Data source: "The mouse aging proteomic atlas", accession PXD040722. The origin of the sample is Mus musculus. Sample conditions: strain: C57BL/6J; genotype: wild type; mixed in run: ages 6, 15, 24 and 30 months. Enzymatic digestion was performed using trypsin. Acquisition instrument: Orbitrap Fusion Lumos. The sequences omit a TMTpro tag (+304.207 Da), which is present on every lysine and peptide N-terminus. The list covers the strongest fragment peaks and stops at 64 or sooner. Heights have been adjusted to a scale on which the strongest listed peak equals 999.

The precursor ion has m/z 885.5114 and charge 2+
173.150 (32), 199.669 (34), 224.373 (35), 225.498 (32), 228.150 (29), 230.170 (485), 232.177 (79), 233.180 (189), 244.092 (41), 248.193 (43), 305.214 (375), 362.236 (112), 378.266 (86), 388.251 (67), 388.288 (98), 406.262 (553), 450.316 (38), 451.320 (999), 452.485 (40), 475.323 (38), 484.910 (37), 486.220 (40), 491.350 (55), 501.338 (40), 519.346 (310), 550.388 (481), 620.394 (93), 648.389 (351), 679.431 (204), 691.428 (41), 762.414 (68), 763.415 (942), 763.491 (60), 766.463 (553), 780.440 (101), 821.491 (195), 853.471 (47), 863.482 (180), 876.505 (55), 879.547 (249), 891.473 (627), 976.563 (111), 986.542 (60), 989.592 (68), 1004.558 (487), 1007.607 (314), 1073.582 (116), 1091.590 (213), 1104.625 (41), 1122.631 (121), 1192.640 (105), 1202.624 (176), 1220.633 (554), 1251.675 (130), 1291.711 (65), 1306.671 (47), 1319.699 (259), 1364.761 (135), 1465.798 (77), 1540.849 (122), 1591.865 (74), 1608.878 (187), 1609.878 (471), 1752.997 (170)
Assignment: TLEDQLSEVK, probability 0.99
PTMs: only the fixed ones
Molecular formula: C65[13C]14H134N14[15N]4O26
Theoretical neutral mass: 1769.0068 Da
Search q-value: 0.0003
Matched peaks: 244.09: DQ internal, 305.21: whole tag, 378.27: a1, 406.26: b1, 451.32: y1, 486.22: LEDQ internal, 491.35: a2, 501.34: b2-H2O, 519.35: b2, 550.39: y2, 620.39: a3, 648.39: b3, 679.43: y3, 763.42: b4, 766.46: y4, 863.48: a5, 876.51: precursor-H2O^2+, 879.55: y5, 891.47: b5, 976.56: a6, 986.54: b6-H2O, 989.59: y6-H2O, 1004.56: b6, 1007.61: y6, 1073.58: b7-H2O, 1091.59: b7, 1104.63: y7-H2O, 1122.63: y7, 1192.64: a8, 1202.62: b8-H2O, 1220.63: b8, 1251.68: y8, 1291.71: a9, 1319.70: b9, 1364.76: y9